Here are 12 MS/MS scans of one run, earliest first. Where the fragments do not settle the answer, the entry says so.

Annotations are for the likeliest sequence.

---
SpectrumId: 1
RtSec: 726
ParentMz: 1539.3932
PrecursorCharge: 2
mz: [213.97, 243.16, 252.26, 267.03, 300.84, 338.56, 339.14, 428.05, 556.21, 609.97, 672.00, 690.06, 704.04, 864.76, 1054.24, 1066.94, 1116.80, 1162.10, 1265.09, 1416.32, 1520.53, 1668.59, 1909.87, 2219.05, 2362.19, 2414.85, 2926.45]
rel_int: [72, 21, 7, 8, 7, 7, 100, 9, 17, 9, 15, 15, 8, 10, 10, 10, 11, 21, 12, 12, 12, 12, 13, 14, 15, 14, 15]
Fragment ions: no ion series assigned
Ranking: unassigned
Precursor neutral mass: 3076.772 Da

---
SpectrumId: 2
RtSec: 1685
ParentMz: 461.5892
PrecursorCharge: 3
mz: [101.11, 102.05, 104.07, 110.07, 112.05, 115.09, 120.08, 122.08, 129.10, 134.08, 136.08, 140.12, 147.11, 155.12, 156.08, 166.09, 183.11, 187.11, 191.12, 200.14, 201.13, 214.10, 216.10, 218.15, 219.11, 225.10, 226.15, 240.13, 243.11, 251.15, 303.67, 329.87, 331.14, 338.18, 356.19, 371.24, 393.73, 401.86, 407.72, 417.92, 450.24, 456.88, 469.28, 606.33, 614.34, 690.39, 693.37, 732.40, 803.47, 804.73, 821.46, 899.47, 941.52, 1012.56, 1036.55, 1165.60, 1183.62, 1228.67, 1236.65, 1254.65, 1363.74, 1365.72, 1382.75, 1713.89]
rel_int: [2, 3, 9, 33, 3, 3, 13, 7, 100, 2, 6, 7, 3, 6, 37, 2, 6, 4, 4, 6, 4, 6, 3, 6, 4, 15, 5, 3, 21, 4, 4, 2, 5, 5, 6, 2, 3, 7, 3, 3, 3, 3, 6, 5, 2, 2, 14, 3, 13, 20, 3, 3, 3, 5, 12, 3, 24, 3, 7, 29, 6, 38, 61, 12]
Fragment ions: 156.08 y1 +H | 243.11 y2 +S | 356.19 y3 +I | 469.28 y4 +L | 606.33 y5 +H | 303.67 y5(2+) | 693.37 y6 +S | 821.46 y7 +K | 1036.55 y9 +SQ | 1183.62 y10 +F | 1254.65 y11 +A | 200.14 b2 +KA | 690.39 b6 | 614.34 b11(2+) | 225.10 y2-H2O | 338.18 y3-H2O | 1165.60 y10-H2O | 1236.65 y11-H2O | 183.11 b2-NH3 | 101.11 a1 | 1382.75 precursor | 110.07 H immonium | 120.08 F immonium
Ranking:
* KAFSQKSHLISH (99%)
Formula: C62H99N19O17 | Precursor neutral mass: 1381.746 Da | Stretches of unproven order: S4-Q5

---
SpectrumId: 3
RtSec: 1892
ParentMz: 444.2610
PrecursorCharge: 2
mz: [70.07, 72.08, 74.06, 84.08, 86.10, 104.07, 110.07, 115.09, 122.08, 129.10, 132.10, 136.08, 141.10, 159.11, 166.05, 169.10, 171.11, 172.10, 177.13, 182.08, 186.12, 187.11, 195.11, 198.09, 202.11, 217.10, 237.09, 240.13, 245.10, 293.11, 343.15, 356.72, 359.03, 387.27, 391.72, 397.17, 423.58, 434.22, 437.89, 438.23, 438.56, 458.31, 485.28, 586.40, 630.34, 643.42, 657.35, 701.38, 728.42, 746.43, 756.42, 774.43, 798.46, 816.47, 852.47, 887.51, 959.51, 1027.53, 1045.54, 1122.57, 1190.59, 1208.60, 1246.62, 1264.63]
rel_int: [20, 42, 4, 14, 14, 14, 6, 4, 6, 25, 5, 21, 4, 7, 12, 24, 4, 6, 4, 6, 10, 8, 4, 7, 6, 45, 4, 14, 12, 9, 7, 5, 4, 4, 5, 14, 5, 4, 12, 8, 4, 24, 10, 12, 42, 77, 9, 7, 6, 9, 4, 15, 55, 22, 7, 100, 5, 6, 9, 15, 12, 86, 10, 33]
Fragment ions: no ion series assigned
Ranking: no confident match
Precursor neutral mass: 886.507 Da

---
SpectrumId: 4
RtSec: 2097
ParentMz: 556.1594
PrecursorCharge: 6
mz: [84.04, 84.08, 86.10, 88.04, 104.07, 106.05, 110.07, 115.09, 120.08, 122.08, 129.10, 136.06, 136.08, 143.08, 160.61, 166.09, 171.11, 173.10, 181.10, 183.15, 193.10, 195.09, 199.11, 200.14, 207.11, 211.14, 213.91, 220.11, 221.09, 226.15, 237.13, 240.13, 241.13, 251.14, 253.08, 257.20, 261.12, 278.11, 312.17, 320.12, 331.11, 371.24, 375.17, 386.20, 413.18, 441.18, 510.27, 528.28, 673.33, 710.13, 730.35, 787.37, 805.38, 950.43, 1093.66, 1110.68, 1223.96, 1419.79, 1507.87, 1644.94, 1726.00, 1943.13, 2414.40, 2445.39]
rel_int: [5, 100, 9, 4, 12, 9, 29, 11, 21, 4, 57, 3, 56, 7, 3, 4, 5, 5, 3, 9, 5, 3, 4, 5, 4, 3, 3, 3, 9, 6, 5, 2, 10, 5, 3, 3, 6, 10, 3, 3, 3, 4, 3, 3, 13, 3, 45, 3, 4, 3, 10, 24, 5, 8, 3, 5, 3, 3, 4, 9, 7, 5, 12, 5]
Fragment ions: no ion series assigned
Ranking: unidentified
Precursor neutral mass: 3330.913 Da

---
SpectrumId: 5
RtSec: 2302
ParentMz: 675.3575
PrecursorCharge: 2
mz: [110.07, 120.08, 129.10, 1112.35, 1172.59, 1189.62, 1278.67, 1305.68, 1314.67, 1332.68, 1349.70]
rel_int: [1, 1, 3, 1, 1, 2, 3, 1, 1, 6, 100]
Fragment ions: 1189.62 b10 | 1172.59 b10-NH3 | 1349.70 precursor | 110.07 H immonium | 120.08 F immonium
Ranking:
* GIFSSRTFHRAA (45%)
Precursor neutral mass: 1348.700 Da

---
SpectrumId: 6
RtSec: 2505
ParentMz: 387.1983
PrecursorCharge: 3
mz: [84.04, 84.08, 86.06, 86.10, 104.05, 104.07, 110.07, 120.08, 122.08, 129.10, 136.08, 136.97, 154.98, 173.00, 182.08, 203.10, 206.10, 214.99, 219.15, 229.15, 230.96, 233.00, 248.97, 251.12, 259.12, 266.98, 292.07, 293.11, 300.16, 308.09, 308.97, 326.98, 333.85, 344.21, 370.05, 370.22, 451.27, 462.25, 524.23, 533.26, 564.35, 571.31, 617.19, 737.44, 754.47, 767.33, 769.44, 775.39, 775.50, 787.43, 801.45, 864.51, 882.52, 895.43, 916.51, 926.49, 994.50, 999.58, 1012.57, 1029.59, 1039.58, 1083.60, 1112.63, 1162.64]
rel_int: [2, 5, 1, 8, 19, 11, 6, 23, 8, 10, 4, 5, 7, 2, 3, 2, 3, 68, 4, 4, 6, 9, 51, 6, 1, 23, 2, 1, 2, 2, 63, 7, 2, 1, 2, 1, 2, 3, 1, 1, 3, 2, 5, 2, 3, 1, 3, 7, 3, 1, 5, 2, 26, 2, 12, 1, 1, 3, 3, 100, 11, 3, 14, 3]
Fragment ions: no ion series assigned
Ranking: unidentified
Precursor neutral mass: 1158.573 Da

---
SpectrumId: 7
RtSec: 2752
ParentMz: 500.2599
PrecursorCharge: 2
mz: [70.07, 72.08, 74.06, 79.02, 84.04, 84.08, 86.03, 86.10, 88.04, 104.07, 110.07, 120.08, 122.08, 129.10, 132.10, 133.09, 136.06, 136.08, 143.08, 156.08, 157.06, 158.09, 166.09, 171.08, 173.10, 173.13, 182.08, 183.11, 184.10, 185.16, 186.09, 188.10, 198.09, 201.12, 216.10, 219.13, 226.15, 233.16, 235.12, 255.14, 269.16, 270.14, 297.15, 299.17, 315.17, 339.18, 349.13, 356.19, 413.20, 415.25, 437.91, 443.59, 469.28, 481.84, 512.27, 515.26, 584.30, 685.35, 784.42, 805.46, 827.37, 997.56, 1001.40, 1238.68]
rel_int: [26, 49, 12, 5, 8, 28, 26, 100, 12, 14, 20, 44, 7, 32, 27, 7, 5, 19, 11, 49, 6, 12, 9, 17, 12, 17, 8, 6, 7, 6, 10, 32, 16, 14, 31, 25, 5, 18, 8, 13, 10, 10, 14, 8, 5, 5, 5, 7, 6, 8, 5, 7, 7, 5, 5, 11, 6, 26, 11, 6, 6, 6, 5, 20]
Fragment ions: 156.08 y1 +H | 255.14 y2 +V | 356.19 y3 +T | 469.28 y4 +L | 584.30 y5 +D | 685.35 y6 +T | 784.42 y7 +V | 216.10 b2 +NT | 315.17 b3 +V | 198.09 b2-H2O | 297.15 b3-H2O | 188.10 a2 | 72.08 V immonium | 74.06 T immonium | 86.10 L/I immonium | 88.04 D immonium | 110.07 H immonium
Ranking:
* NTVTDLTVH (99%)
Formula: C42H70N12O16 | Precursor neutral mass: 998.505 Da | Stretches of unproven order: N1-T2

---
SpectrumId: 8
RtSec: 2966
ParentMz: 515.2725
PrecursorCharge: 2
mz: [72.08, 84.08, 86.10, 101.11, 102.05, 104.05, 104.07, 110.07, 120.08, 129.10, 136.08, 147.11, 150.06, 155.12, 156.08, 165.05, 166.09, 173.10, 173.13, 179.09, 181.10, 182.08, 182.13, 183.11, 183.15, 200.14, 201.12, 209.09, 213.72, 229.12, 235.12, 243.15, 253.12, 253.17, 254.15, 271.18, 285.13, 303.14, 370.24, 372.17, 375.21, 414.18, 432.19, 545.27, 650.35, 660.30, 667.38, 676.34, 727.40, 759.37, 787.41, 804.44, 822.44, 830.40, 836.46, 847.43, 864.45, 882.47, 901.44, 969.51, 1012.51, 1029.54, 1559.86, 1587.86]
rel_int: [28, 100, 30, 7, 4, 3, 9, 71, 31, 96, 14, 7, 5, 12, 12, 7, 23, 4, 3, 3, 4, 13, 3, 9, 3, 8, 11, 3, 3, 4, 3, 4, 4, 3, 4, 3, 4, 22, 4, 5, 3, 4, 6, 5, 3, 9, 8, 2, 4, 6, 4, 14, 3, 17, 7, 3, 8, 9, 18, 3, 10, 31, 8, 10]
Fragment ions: 166.09 y1 +F | 759.37 y8 | 830.40 y9 +A | 901.44 y10 +A | 200.14 b2 +KA | 271.18 b3 +A | 864.45 b10 | 182.13 b2-H2O | 183.11 b2-NH3 | 253.17 b3-H2O | 254.15 b3-NH3 | 847.43 b10-NH3 | 101.11 a1 | 836.46 a10 | 1029.54 precursor | 84.08 K-NH3 immonium | 120.08 F immonium
Ranking:
* KAAPGPGPSTF (90%)
Formula: C47H72N12O14 | Precursor neutral mass: 1028.530 Da | Stretches of unproven order: P4-T10

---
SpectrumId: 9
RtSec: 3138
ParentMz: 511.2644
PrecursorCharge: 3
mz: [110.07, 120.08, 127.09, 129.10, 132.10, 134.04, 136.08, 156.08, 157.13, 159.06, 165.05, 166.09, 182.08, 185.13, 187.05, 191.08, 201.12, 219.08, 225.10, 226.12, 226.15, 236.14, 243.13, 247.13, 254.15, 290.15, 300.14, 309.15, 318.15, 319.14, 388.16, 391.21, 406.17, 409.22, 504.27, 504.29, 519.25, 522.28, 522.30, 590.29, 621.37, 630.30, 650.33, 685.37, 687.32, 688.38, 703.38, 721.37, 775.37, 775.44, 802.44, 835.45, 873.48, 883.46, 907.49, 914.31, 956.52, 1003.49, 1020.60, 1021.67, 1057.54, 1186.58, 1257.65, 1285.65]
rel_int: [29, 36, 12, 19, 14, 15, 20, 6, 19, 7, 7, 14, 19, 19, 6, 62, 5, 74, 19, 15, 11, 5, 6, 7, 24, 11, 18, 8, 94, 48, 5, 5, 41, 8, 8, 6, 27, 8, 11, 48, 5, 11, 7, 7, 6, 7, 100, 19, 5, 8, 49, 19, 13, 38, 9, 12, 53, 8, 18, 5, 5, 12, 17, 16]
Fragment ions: 134.04 y1 +D | 247.13 y2 +I | 630.30 b5 | 687.32 b6 +G | 1057.54 b9 +KEL | 1186.58 b10 +E | 1285.65 b11 +V | 1257.65 a11
Ranking:
* SREWAGKELEVID (90%)
Formula: C67H106N18O23 | Precursor neutral mass: 1530.771 Da | Stretches of unproven order: S1-A5, K7-L9
Likely interfering peptide: M(ox)AVLAISHY (2+), giving 182.08 y1 | 219.08 b2 | 318.15 b3 | 319.14 y2 | 406.17 y3 | 519.25 y4 | 590.29 y5 | 703.38 y6 | 802.44 y7 | 873.48 y8

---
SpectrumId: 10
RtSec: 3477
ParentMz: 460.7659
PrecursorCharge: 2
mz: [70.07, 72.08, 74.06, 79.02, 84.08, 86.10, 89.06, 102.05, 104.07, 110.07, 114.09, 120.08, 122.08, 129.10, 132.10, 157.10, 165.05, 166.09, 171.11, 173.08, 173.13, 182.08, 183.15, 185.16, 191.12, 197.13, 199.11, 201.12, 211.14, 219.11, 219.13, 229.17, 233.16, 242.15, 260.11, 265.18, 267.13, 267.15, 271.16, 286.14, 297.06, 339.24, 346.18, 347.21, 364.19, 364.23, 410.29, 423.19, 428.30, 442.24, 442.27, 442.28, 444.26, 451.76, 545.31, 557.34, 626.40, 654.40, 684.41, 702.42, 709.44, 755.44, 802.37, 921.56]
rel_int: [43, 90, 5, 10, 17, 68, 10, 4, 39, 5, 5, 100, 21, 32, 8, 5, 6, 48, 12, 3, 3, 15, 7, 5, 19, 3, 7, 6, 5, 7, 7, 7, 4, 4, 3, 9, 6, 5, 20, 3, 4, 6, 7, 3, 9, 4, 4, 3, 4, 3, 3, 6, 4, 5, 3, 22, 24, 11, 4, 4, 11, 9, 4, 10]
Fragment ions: 166.09 y1 +F | 267.13 y2 +T | 364.19 y3 +P | 702.42 y6 +KPL | 219.11 b2 +FA | 347.21 b3 +K | 444.26 b4 +P | 557.34 b5 +L | 654.40 b6 +P | 755.44 b7 +T | 346.18 y3-H2O | 684.41 y6-H2O | 191.12 a2 | 626.40 a6 | 451.76 precursor-H2O(2+) | 171.11 int(PT-CO) | 183.15 int(PL-CO) | 199.11 int(PT) | 211.14 int(PL) | 339.24 int(KPL) | 70.07 P immonium | 74.06 T immonium | 84.08 K-NH3 immonium | 86.10 L/I immonium | 120.08 F immonium
Ranking:
* FAKPLPTF (95%)
Formula: C47H69N9O10 | Precursor neutral mass: 919.517 Da | Stretches of unproven order: F1-A2

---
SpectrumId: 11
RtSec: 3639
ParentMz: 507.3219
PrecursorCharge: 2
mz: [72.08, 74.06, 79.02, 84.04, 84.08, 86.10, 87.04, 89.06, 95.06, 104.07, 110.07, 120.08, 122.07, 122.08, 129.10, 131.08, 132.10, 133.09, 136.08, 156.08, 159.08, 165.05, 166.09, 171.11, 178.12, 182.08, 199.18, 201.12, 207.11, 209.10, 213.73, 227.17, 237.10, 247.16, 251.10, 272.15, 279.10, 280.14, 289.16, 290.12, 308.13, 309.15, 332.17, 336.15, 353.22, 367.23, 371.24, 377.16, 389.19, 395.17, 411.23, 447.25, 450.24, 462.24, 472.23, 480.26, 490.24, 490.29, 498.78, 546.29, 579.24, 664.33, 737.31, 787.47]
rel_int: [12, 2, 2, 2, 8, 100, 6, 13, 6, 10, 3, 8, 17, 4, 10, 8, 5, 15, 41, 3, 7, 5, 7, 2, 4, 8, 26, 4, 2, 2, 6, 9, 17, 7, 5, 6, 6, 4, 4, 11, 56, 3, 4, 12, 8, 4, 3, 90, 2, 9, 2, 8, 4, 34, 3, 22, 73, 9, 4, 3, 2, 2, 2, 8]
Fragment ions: no ion series assigned
Ranking: no reliable match
Precursor neutral mass: 1012.629 Da

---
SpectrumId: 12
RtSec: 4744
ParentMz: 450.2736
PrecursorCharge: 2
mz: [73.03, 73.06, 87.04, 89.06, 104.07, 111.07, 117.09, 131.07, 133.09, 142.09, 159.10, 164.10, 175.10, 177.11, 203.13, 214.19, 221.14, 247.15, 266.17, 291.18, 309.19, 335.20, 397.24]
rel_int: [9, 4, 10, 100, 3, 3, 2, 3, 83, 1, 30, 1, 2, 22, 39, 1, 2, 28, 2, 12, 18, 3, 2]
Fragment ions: no ion series assigned
Ranking: unknown
Precursor neutral mass: 898.533 Da

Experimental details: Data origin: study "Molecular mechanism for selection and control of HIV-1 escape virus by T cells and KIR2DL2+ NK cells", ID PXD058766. The study's record names Homo sapiens and Human immunodeficiency virus 1. Sample conditions: strain: CD4.221-C*12:02; material: B lymphoblastoid cells; treatment: HIV-1 NL4-3 infection; genotype: virus wild type; time: 3 days post infection; extract: HLA class I peptides (W6/32 immunoprecipitation); fraction: odd fraction pool. The peptides were not produced by a protease digestion step. The instrument was Q Exactive HF.